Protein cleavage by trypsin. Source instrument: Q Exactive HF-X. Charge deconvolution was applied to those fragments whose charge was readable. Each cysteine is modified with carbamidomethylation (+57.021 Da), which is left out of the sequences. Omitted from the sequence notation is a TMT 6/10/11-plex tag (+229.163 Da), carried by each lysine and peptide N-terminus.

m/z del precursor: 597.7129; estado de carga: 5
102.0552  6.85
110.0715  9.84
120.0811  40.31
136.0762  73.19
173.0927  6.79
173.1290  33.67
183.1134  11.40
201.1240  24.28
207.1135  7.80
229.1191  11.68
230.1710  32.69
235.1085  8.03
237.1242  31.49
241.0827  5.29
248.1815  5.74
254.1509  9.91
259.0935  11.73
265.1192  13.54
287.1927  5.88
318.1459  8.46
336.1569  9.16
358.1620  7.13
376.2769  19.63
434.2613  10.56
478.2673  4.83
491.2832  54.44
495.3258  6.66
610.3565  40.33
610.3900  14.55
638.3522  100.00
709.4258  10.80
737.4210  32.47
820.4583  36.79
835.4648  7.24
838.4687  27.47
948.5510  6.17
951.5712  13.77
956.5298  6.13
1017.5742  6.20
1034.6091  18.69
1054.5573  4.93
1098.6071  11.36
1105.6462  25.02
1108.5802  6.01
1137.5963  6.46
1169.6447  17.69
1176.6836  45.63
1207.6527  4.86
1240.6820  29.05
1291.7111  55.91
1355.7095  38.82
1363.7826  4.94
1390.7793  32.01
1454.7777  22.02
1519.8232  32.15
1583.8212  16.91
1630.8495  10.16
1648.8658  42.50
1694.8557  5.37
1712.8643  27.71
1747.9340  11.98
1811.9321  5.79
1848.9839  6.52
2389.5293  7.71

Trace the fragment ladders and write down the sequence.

Precursor neutral mass is 2983.528 Da (m/z 597.7129, charge state 5+).

y-ion ladder, read starting at the C-terminus, from H2O plus a proton (19.018):
y1 376.2769: +357.2591 = K(+229.16)
y3 610.3900: +234.1131 = a gap that could be A + Y, or F + S, or H + P
y 951.5712: +341.1812 = an unread stretch
y 1098.6071: +147.0359 = M(+15.99)
y 1169.6447: +71.0376 = A
y 1240.6820: +71.0373 = A
y 1355.7095: +115.0275 = D
y 1454.7777: +99.0682 = V
y 1583.8212: +129.0435 = E
y 1712.8643: +129.0431 = E
y 1811.9321: +99.0678 = V
Remaining mass between the last y ion and MH+: 1172.60 = an unread stretch

b-ion series, N-terminus onward, starting at 1.007 (a proton):
b1 287.1927: +286.1854 = G with the terminal +229.16
b2 434.2613: +147.0686 = F
b3 491.2832: +57.0219 = G
b4 638.3522: +147.0690 = F
b5 737.4210: +99.0688 = V
b6 838.4687: +101.0477 = T

Given the precursor mass, the b ion at 838.4687 and the y ion at 1811.9321 break bonds that are 335.14 apart: an unread stretch

These steps get as far as GFGFVT[335.14 Da]VEEVDAAM(ox)[341.1812 Da][234.1131 Da]K, leaving the gaps open.

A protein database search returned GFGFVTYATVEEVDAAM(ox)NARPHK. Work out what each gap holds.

335.14 = YAT (calculated 335.148)
341.1812 = NAR (calculated 341.181)
234.1131 = PH (calculated 234.112)
The peptide's calculated mass is 2983.527 Da.

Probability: 99%
Identified fragments:
* 376.28 = y(1)+
* 610.39 = y(3)+
* 951.57 = y(6)+
* 1098.61 = y(7)+
* 1169.64 = y(8)+
* 1240.68 = y(9)+
* 1355.71 = y(10)+
* 1454.78 = y(11)+
* 1583.82 = y(12)+
* 1712.86 = y(13)+
* 1811.93 = y(14)+
* 287.19 = b(1)+
* 434.26 = b(2)+
* 491.28 = b(3)+
* 638.35 = b(4)+
* 737.42 = b(5)+
* 838.47 = b(6)+
* 495.33 = y(2)-H2O+
* 1034.61 = y(7)-CH4SO+
* 1105.65 = y(8)-CH4SO+
* 1176.68 = y(9)-CH4SO+
* 1291.71 = y(10)-CH4SO+
* 1390.78 = y(11)-CH4SO+
* 1519.82 = y(12)-CH4SO+
* 1648.87 = y(13)-CH4SO+
* 1694.86 = y(13)-H2O+
* 1747.93 = y(14)-CH4SO+
* 1848.98 = y(15)-CH4SO+
* 820.46 = b(6)-H2O+
* 1054.56 = b(8)-H2O+
* 610.36 = a(4)+
* 709.43 = a(5)+
* 173.09 = internal AT
* 173.13 = internal VT-CO
* 183.11 = internal VT-H2O
* 201.12 = internal VT
* 207.11 = internal YA-CO
* 229.12 = internal VE
* 235.11 = internal YA
* 237.12 = internal TY-CO
* 241.08 = internal EE-H2O
* 259.09 = internal EE
* 265.12 = internal TY
* 318.15 = internal TYA-H2O
* 336.16 = internal TYA
* 358.16 = internal VEE
* 102.06 = imm(E)
* 110.07 = imm(H)
* 120.08 = imm(F)
* 136.08 = imm(Y)
* 230.17 = whole tag